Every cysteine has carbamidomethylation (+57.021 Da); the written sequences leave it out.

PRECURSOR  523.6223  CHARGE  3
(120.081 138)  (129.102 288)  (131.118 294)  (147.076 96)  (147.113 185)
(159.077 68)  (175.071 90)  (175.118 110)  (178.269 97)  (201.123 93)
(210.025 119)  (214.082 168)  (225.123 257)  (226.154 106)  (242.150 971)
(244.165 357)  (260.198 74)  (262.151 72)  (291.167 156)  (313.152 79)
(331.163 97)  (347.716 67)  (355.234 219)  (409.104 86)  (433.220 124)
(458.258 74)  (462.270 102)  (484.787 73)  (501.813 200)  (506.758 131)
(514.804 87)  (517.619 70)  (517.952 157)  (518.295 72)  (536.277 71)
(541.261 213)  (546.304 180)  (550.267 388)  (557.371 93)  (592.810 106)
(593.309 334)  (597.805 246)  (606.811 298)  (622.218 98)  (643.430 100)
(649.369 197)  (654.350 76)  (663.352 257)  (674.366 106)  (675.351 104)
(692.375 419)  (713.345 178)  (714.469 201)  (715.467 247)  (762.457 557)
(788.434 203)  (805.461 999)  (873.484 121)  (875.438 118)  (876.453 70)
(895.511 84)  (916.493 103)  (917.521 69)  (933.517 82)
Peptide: RFELQGSGHSLLPK (99%)
Calculated monoisotopic mass: 1567.8471 Da; Share of listed intensity explained: 30%; Bonds covered: 9 of 13; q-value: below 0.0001; Protein: von Willebrand factor A domain-containing protein 8 (Vwa8, Q8CC88); Residues: 360-373; Taxon: Mus musculus
Explained peaks:
(120.081 138)(Imm-F)  (129.102 288)(y1-18)  (131.118 294)(none)  (147.076 96)(none)  (147.113 185)(y1)
(159.077 68)(none)  (175.071 90)(none)  (175.118 110)(none)  (178.269 97)(none)  (201.123 93)(none)
(210.025 119)(none)  (214.082 168)(none)  (225.123 257)(none)  (226.154 106)(y2-18)  (242.150 971)(none)
(244.165 357)(y2)  (260.198 74)(none)  (262.151 72)(none)  (291.167 156)(none)  (313.152 79)(none)
(331.163 97)(none)  (347.716 67)(y6^2)  (355.234 219)(none)  (409.104 86)(none)  (433.220 124)(b3)
(458.258 74)(none)  (462.270 102)(none)  (484.787 73)(none)  (501.813 200)(none)  (506.758 131)(none)
(514.804 87)(none)  (517.619 70)(precursor-18^3)  (517.952 157)(precursor-17^3)  (518.295 72)(none)  (536.277 71)(none)
(541.261 213)(b10-18^2)  (546.304 180)(b4)  (550.267 388)(b10^2)  (557.371 93)(y5)  (592.810 106)(none)
(593.309 334)(none)  (597.805 246)(b11-18^2)  (606.811 298)(b11^2)  (622.218 98)(none)  (643.430 100)(none)
(649.369 197)(none)  (654.350 76)(b12-18^2)  (663.352 257)(b12^2)  (674.366 106)(b5)  (675.351 104)(none)
(692.375 419)(none)  (713.345 178)(none)  (714.469 201)(none)  (715.467 247)(none)  (762.457 557)(none)
(788.434 203)(none)  (805.461 999)(none)  (873.484 121)(none)  (875.438 118)(b8)  (876.453 70)(none)
(895.511 84)(none)  (916.493 103)(none)  (917.521 69)(none)  (933.517 82)(none)

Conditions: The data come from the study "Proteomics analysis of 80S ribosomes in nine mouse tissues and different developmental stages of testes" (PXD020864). Organism of origin: Mus musculus. Sample conditions: material: kidney; time: adult; extract: 80S ribosome (monosome) proteins. Digestion: trypsin. MS2 spectra: HCD, acquired on Orbitrap Fusion Lumos.